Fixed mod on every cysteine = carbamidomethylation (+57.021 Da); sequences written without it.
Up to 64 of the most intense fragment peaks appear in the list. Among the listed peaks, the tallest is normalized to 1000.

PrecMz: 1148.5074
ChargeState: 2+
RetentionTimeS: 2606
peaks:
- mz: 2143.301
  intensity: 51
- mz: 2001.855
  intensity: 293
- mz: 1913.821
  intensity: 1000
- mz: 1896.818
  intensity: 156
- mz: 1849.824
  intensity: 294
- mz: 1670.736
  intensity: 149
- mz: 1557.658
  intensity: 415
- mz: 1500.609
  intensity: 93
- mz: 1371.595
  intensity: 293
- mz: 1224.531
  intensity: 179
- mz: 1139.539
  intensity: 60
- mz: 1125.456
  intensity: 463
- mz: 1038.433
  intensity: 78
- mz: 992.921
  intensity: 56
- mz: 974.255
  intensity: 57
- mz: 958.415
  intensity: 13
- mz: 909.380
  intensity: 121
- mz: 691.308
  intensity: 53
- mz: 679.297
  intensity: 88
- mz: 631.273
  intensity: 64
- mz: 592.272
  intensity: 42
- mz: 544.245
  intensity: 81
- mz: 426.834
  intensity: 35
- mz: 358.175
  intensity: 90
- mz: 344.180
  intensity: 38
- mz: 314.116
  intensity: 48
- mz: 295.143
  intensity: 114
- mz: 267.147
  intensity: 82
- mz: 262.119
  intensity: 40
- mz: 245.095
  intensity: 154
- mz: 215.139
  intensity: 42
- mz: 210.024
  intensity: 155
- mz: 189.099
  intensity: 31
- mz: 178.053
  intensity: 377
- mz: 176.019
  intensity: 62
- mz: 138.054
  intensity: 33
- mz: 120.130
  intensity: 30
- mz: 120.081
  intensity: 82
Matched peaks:
  592.272 y6
  679.297 y7 +S
  909.380 y9 +TE
  1038.433 y10 +E
  1125.456 y11 +S
  1224.531 y12 +V
  1371.595 y13 +F
  1500.609 y14 +E
  1557.658 y15 +G
  1670.736 y16 +L
  2001.855 y19 +SPM(ox)
  295.143 b2 +FF
  1896.818 y18-H2O
  992.921 y19-NH3++
  267.147 a2
  245.095 int PM(ox)
  358.175 int PM(ox)L
  691.308 int PM(ox)LGEF
  120.081 imm F
Possible identities:
- FFSPM(ox)LGEFVSETESRGSESG 99%
Calculated monoisotopic mass: 2295.0001 Da; Error: +0.0 ppm; Intensity explained: 54%; Backbone bonds with an ion: 11 of 20; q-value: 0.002

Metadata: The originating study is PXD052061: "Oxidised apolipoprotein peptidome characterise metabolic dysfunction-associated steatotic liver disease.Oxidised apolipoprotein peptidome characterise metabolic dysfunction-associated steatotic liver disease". organism=Homo sapiens. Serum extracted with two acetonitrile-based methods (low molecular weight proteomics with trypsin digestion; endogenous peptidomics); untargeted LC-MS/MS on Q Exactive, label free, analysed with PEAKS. Experimental condition: material: serum. Note that the peptides were measured with no protease digestion. Analysis was carried out on Q Exactive.